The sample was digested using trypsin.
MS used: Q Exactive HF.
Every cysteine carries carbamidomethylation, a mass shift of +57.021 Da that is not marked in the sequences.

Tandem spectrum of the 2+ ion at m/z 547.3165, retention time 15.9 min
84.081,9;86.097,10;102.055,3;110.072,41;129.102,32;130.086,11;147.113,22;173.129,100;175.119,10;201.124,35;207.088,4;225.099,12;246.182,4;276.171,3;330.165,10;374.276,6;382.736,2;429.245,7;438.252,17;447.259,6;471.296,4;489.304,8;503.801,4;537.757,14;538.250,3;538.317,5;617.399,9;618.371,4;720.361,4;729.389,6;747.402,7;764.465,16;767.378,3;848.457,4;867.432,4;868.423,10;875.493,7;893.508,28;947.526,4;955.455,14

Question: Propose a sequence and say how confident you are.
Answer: SIEFKDKVK
Confidence: near certain

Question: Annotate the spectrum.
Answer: 84.081 -> Imm-K-NH3; 86.097 -> Imm-L/I; 102.055 -> Imm-E; 129.102 -> y1-H2O; 130.086 -> y1-NH3; 147.113 -> y1; 173.129 -> a2; 201.124 -> b2; 246.182 -> y2; 276.171 -> int. FK; 330.165 -> b3; 374.276 -> y3; 382.736 -> y6(2+); 438.252 -> y7-H2O(2+); 447.259 -> y7(2+); 471.296 -> y4-H2O; 489.304 -> y4; 503.801 -> y8(2+); 538.317 -> precursor-H2O(2+); 617.399 -> y5; 720.361 -> b6; 764.465 -> y6; 848.457 -> b7; 875.493 -> y7-H2O; 893.508 -> y7; 947.526 -> b8

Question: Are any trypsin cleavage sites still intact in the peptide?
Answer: 2, C-terminal to K5 and K7.

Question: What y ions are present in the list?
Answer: y1, y2, y3, y4, y5, y6, y7 and y8.

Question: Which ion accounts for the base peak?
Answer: m/z 173.129 corresponds to a2, i.e. the first 2 residues (SI), charge 1+, minus CO.